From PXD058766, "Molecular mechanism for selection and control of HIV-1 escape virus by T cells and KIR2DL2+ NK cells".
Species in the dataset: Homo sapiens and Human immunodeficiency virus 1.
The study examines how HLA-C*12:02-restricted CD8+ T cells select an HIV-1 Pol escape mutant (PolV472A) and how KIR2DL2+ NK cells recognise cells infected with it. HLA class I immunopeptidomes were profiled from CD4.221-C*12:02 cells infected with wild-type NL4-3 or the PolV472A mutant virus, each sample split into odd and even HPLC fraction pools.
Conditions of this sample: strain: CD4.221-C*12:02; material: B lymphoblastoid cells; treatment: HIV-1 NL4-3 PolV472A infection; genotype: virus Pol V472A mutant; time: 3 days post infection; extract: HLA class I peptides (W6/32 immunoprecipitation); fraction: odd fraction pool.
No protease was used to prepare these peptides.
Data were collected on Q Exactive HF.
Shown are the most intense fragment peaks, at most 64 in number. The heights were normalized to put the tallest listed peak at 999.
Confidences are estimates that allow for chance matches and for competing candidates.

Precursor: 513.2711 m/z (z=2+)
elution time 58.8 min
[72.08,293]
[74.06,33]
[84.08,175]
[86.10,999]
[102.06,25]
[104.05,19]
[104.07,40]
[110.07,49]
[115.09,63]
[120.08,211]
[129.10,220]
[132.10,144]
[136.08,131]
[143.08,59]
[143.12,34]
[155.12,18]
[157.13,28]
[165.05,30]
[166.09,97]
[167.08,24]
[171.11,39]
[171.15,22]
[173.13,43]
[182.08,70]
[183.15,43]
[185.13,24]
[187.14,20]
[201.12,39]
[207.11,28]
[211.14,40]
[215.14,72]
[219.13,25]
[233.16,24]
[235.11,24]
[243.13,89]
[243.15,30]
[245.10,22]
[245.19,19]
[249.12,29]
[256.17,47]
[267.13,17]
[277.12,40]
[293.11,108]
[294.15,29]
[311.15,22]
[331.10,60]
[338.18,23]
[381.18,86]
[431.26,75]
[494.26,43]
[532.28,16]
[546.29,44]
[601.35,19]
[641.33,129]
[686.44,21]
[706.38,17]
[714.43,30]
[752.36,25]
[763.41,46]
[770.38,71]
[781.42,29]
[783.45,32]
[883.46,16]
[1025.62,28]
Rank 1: AAIEFISKM[Oxidation]
Match confidence: 99%
Monoisotopic mass: 1024.5263 Da
Error: +1.3 ppm
Matched intensity: 53%
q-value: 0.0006
Protein: Serine/threonine-protein kinase LATS1 (LATS1, O95835)
Residues: 133-141
Order taken from the database: K8-M9
Matched peaks: 84.08 imm. K-NH3; 86.10 imm. L/I; 102.06 imm. E; 104.05 imm. M; 115.09 a2+; 120.08 imm. F; 143.08 b2+; 157.13 internal-AI-CO; 173.13 internal-IS-CO; 185.13 internal-AI; 201.12 internal-IS; 215.14 internal-IE-CO; 243.13 internal-IE; 256.17 b3+; 277.12 y2-NH3+; 294.15 y2+; 381.18 y3+; 494.26 y4+; 532.28 b5+; 641.33 y5+; 706.38 y6-CH4SO+; 752.36 y6-H2O+; 770.38 y6+; 883.46 y7+